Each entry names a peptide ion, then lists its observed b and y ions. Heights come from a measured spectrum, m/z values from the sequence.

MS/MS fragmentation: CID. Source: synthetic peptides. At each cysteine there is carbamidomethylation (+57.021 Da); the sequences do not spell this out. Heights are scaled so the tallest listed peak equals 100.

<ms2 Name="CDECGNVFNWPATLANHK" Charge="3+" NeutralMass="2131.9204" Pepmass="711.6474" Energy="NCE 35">
<mzs>235.1295 276.0649 284.1717 342.1954 377.7140 398.2146 405.1075 426.2403 469.2518 519.2800 565.1381 576.3015 582.3358 622.1595 649.8356 683.3835 699.3699 736.2025 754.4206 756.3913 784.9020 835.2709 851.4734 864.9174 929.4387 982.3394 986.9521 993.9147 1037.5527 1096.3822 1151.5956 1282.4615 1298.6641</mzs>
<intensities>1 10 3 3 1 3 16 31 9 17 12 31 11 10 33 48 13 9 12 7 47 23 100 26 30 7 9 8 11 19 6 7 2</intensities>
<ann>"y4^2" "b2" "y2" "y6^2" "y7^2" "y3" "b3" "y8^2" "y4" "y9^2" "b4" "y10^2" "y5" "b5" "y11^2" "y6" "y12^2" "b6" "y7" "y13^2" "y14^2" "b7" "y8" "y15^2" "y16^2" "b8" "y17^2" "b17^2" "y9" "b9" "y10" "b10" "y11"</ann>
</ms2>

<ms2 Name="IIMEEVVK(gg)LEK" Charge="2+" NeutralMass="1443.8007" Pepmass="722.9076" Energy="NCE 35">
<mzs>227.1754 276.1554 358.2159 365.7265 389.2395 415.2607 479.7820 487.2585 528.7916 544.3033 585.3336 609.8235 616.3011 631.3774 649.8549 666.3656 715.3695 730.4457 814.4379 829.5142 958.5568 1056.5758 1087.5994 1169.6599 1218.6399 1298.7024 1331.7239</mzs>
<intensities>10 9 7 2 31 5 1 8 10 8 8 100 42 72 14 40 9 29 33 32 32 18 28 8 42 21 1</intensities>
<ann>"b2" "y2" "b3" "y5^2" "y3" "y6^2" "y7^2" "b4" "b8^2" "y8^2" "b9^2" "y9^2" "b5" "y4" "b10^2" "y10^2" "b6" "y5" "b7" "y6" "y7" "b8" "y8" "b9" "y9" "b10" "y10"</ann>
</ms2>

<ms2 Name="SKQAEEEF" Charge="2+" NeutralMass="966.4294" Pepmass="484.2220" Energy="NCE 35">
<mzs>166.0863 216.1343 295.1288 344.1928 401.6825 415.2299 424.1714 440.7060 544.2725 553.2141 624.2512 673.3151 752.3098 802.3577</mzs>
<intensities>53 22 14 17 44 44 31 3 56 31 11 36 44 100</intensities>
<ann>"y1" "b2" "y2" "b3" "b7^2" "b4" "y3" "y7^2" "b5" "y4" "y5" "b6" "y6" "b7"</ann>
</ms2>

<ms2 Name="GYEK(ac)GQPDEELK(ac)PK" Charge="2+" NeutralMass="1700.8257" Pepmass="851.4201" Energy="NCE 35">
<mzs>244.1656 350.1347 414.2711 520.2402 523.7249 527.3552 577.2617 656.3978 676.8564 705.3203 741.3777 785.4404 900.4673 917.4000 997.5201 1046.4425 1125.5786 1175.4851 1182.6001 1288.5692 1352.7056 1458.6747</mzs>
<intensities>3 1 5 9 2 2 4 4 14 35 5 3 2 1 100 2 7 2 25 6 2 28</intensities>
<ann>"y2" "b3" "y3" "b4" "b9^2" "y4" "b5" "y5" "y11^2" "b6" "y12^2" "y6" "y7" "b8" "y8" "b9" "y9" "b10" "y10" "b11" "y11" "b12"</ann>
</ms2>

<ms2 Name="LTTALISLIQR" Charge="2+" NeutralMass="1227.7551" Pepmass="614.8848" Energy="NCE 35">
<mzs>175.1190 215.1390 303.1775 316.1867 387.2238 416.2616 421.7766 500.3079 507.8189 529.3456 558.3428 700.4240 729.4617 813.5081 842.5458 913.5829 926.5921 1014.6306 1054.6506</mzs>
<intensities>2 4 26 2 11 58 2 46 11 44 5 17 100 20 40 14 19 23 12</intensities>
<ann>"y1" "b2" "y2" "b3" "b4" "y3" "y7^2" "b5" "y9^2" "y4" "y10^2" "b7" "y6" "b8" "y7" "y8" "b9" "y9" "b10"</ann>
</ms2>

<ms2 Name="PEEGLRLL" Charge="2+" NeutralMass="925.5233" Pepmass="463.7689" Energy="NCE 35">
<mzs>227.1026 245.1860 341.6796 350.7213 356.1452 398.2216 401.2871 413.1667 514.3712 526.2507 571.3926 682.3519 700.4352 795.4359 829.4778</mzs>
<intensities>39 5 9 5 17 24 11 3 5 2 34 10 100 2 20</intensities>
<ann>"b2" "y2" "b6^2" "y6^2" "b3" "b7^2" "y3" "b4" "y4" "b5" "y5" "b6" "y6" "b7" "y7"</ann>
</ms2>

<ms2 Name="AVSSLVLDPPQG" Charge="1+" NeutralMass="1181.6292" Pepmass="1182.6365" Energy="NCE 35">
<mzs>398.2034 513.2303 557.3293 626.3144 670.4134 725.3828 785.4404 838.4669 882.4931 925.4989 979.5459 1012.5309 1107.6045</mzs>
<intensities>100 10 3 12 6 4 24 2 5 1 2 3 35</intensities>
<ann>"y4" "y5" "b6" "y6" "b7" "y7" "b8" "y8" "b9" "y9" "b10" "y10" "b11"</ann>
</ms2>

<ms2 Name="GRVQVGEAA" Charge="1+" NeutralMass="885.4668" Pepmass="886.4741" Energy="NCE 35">
<mzs>313.1983 441.2568 446.2245 540.3253 574.2831 597.3467 673.3515 726.3893 797.4265 829.4526</mzs>
<intensities>1 5 4 4 3 12 2 100 23 5</intensities>
<ann>"b3" "b4" "y5" "b5" "y6" "b6" "y7" "b7" "b8" "y8"</ann>
</ms2>

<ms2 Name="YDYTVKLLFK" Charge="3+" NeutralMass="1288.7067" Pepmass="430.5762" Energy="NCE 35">
<mzs>147.1128 260.6783 279.0975 294.1812 324.7258 374.2600 385.6896 407.2653 424.7838 498.7737 506.3155 520.3494 543.2086 563.8290 572.3079 642.2770 648.4443 747.5127</mzs>
<intensities>6 3 17 4 2 6 5 6 53 3 100 12 1 100 1 1 3 1</intensities>
<ann>"y1" "y4^2" "b2" "y2" "y5^2" "y6^2" "b6^2" "y3" "y7^2" "b8^2" "y8^2" "y4" "b4" "y9^2" "b9^2" "b5" "y5" "y6"</ann>
</ms2>

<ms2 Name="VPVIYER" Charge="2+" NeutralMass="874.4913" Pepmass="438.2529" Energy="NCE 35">
<mzs>175.1190 197.1284 296.1969 304.1616 340.1923 388.7187 409.2809 467.2249 580.3090 679.3774 776.4301</mzs>
<intensities>3 10 5 1 2 100 4 13 18 21 7</intensities>
<ann>"y1" "b2" "b3" "y2" "y5^2" "y6^2" "b4" "y3" "y4" "y5" "y6"</ann>
</ms2>

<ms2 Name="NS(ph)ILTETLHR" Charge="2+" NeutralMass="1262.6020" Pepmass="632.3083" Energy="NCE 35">
<mzs>282.0486 312.1779 378.7036 395.1326 425.2619 435.2456 491.7876 508.2167 526.3096 575.2868 609.2643 655.3522 738.3069 756.3999 869.4839 982.5680 1089.4976</mzs>
<intensities>4 20 2 7 16 6 23 11 63 34 6 33 7 100 92 9 7</intensities>
<ann>"b2" "y2" "y6^2" "b3" "y3" "y7^2" "y8^2" "b4" "y4" "y9^2" "b5" "y5" "b6" "y6" "y7" "y8" "b9"</ann>
</ms2>

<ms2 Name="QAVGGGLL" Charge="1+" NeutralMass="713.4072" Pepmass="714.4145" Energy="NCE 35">
<mzs>299.1714 356.1928 359.2289 413.2143 416.2504 470.2358 515.3188 583.3198 586.3559</mzs>
<intensities>8 13 2 8 37 15 73 100 8</intensities>
<ann>"b3" "b4" "y4" "b5" "y5" "b6" "y6" "b7" "y7"</ann>
</ms2>

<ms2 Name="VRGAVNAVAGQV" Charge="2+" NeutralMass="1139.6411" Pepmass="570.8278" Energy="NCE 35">
<mzs>246.1448 256.1768 303.1663 334.6956 374.2034 384.2354 419.7483 448.2591 473.2718 483.3038 512.2883 521.2936 544.3090 597.3467 658.3519 668.3839 757.4203 767.4523 838.4894 885.4789 895.5108 1023.5694</mzs>
<intensities>5 2 10 1 23 10 21 7 8 10 100 2 4 6 6 17 2 88 47 3 15 2</intensities>
<ann>"y2" "b2" "y3" "b7^2" "y4" "b4" "b9^2" "b10^2" "y5" "b5" "b11^2" "y11^2" "y6" "b6" "y7" "b7" "y8" "b8" "b9" "y10" "b10" "b11"</ann>
</ms2>